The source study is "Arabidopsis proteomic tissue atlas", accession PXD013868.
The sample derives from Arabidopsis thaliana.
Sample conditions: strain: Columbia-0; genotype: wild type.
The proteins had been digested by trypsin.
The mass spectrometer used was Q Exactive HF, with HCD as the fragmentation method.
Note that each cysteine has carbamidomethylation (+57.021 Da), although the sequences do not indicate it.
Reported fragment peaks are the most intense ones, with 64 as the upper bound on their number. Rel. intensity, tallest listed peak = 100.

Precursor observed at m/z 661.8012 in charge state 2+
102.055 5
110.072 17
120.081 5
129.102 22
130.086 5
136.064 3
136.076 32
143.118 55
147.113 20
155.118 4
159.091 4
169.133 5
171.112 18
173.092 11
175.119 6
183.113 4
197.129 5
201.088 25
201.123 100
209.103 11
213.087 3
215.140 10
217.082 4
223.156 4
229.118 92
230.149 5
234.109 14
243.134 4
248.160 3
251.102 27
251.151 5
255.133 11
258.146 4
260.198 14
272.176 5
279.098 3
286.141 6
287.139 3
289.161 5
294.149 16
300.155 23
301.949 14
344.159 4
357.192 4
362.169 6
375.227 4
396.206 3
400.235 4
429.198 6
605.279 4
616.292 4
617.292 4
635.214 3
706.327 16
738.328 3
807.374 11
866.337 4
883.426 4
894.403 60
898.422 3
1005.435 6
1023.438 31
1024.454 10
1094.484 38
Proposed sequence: N[Deamidated]LAESTTDDDLK
Confidence: confident
Taxon: Arabidopsis thaliana
Precursor neutral mass: 1321.588 Da
Order not fixed by the main ion series: N1-L2
Fragment ions:
- 147.113: y1+
- 260.198: y2+
- 375.227: y3+
- 605.279: y5+
- 706.327: y6+
- 807.374: y7+
- 894.403: y8+
- 1023.438: y9+
- 1094.484: y10+
- 229.118: b2+
- 300.155: b3+
- 429.198: b4+
- 129.102: y1-H2O+
- 130.086: y1-NH3+
- 1005.435: y9-H2O+
- 201.123: a2+
- 173.092: int. AE-CO
- 201.088: int. AE
- 217.082: int. ES
- 102.055: E immonium